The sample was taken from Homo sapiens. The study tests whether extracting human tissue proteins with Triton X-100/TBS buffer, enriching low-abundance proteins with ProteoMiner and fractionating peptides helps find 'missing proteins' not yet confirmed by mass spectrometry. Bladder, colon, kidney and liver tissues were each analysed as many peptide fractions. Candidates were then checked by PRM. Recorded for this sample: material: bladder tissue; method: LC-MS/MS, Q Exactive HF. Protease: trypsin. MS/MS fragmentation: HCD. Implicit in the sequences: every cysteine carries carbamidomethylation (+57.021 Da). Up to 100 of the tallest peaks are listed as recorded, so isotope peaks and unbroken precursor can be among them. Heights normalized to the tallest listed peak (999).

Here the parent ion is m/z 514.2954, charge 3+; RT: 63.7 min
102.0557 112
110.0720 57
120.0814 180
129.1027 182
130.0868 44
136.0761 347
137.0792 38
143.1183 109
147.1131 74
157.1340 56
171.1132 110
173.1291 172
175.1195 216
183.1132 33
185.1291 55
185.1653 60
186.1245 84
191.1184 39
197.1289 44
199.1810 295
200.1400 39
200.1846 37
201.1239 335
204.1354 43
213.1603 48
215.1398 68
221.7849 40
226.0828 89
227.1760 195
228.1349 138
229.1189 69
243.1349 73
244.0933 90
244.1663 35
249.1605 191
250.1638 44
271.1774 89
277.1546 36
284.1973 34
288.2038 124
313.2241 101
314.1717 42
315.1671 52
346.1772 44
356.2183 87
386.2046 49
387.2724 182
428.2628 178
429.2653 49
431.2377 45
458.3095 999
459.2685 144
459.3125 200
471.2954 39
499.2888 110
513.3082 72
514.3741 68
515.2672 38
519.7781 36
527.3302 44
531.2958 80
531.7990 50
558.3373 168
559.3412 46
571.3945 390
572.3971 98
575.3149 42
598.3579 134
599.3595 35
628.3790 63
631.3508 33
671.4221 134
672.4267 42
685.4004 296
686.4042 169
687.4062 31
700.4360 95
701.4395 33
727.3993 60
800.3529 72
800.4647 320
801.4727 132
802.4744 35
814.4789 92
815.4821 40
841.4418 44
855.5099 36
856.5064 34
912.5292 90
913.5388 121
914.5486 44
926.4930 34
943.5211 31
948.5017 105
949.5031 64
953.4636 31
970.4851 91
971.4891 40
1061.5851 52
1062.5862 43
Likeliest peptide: GKEALVENEIAVLR [high]
Mods: none | Theoretical neutral mass: 1539.8621 Da | Mass error: +1.5 ppm | Cleavages seen: 12 of 13 | From protein: Calcium/calmodulin-dependent protein kinase type 1B (PNCK, Q6P2M8) | Protein's organism: Homo sapiens
Annotated peaks: 102.0557 = imm E; 175.1195 = y1; 186.1245 = b2; 271.1774 = y2-NH3; 284.1973 = int ALV; 288.2038 = y2; 314.1717 = int EAL; 315.1671 = b3; 386.2046 = b4; 387.2724 = y3; 458.3095 = y4; 459.3125 = y4 iso1; 471.2954 = a5; 499.2888 = b5; 571.3945 = y5; 572.3971 = y5 iso1; 598.3579 = b6; 599.3595 = b6 iso1; 700.4360 = y6; 701.4395 = y6 iso1; 727.3993 = b7; 814.4789 = y7; 815.4821 = y7 iso1; 841.4418 = b8; 926.4930 = y8-NH3; 943.5211 = y8; 953.4636 = b9-NH3; 970.4851 = b9; 971.4891 = b9 iso1
Apparently also in the isolation window: ILEIVGNIR/2 at m/z 513.82, with 227.1760 = b2; 356.2183 = b3; 459.2685 = y4; 558.3373 = y5; 671.4221 = y6; 800.4647 = y7